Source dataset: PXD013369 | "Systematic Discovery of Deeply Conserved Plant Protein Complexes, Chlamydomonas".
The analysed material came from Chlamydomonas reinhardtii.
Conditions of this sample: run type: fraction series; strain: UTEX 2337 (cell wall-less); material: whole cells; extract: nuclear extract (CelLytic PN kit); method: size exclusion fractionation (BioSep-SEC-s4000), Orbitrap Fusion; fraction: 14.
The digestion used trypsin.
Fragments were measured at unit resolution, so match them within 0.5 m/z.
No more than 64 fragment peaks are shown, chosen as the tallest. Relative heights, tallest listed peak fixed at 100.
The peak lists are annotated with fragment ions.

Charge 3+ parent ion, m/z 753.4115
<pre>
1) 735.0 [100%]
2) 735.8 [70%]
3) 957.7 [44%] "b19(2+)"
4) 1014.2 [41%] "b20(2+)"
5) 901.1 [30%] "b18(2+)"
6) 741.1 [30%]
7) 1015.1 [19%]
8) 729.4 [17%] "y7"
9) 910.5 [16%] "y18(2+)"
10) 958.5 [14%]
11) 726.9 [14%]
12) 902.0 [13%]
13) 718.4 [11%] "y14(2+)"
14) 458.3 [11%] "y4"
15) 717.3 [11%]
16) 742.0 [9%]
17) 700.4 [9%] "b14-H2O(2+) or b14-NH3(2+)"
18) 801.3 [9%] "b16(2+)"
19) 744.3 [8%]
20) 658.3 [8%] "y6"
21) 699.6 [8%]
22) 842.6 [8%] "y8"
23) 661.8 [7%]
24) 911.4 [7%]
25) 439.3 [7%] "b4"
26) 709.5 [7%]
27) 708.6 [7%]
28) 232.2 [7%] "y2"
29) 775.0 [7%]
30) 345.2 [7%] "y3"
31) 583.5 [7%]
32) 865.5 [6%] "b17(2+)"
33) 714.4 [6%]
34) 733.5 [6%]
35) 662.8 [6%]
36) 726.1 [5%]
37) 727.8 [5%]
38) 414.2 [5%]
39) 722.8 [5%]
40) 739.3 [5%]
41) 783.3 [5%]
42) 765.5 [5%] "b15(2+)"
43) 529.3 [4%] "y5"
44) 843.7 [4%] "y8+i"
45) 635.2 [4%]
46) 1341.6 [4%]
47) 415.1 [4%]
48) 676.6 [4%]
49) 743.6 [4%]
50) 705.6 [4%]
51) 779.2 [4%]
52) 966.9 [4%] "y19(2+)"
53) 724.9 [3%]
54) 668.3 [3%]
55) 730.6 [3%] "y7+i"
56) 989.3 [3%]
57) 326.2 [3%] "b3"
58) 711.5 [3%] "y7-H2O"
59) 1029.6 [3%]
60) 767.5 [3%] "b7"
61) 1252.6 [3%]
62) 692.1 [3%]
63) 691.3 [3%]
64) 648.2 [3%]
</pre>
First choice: LVLLPC(cam)AGGATDTFIAEAILGR, 0.99
Mods: carbamidomethylation on C6 | Molecular formula: C101H168N26O30S | Monoisotopic mass: 2257.2140 Da | Share of listed intensity explained: 37% | Backbone bonds with an ion: 11 of 21 | Source protein: Uncharacterized protein (CHLRE_09g387949v5, A8J135) | Residues: 136-157 | Observed mass: 2257.213 Da | Order not fixed by the main ion series: L1-L3, P5-A7, G9-F14, G21-R22